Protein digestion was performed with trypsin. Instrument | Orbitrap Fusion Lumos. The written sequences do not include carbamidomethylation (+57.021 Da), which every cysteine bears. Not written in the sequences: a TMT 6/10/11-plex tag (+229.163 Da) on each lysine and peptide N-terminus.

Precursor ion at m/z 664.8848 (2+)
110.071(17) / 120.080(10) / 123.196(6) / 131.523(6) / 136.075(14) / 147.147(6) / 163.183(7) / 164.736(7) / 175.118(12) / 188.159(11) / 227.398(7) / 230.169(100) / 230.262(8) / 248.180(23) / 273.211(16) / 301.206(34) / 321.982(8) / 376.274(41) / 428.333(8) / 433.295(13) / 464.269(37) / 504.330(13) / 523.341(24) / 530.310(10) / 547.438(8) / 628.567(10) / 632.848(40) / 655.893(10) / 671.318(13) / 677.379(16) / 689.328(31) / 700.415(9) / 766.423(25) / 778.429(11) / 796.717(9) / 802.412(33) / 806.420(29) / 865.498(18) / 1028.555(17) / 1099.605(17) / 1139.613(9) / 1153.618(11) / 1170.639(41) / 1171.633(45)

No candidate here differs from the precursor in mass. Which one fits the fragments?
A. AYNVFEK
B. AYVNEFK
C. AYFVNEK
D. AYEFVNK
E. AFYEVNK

B = AYVNEFK. Match counts for b and y ions: 6 for A, 9 for B, 5 for C, 5 for D and 3 for E.

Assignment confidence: confident
Marked peaks: 120.080 = immonium F; 136.075 = immonium Y; 230.169 = cleaved tag; 273.211 = a1; 301.206 = b1; 376.274 = y1; 464.269 = b2; 523.341 = y2; 677.379 = b4; 766.423 = y4; 778.429 = a5; 806.420 = b5; 865.498 = y5; 1028.555 = y6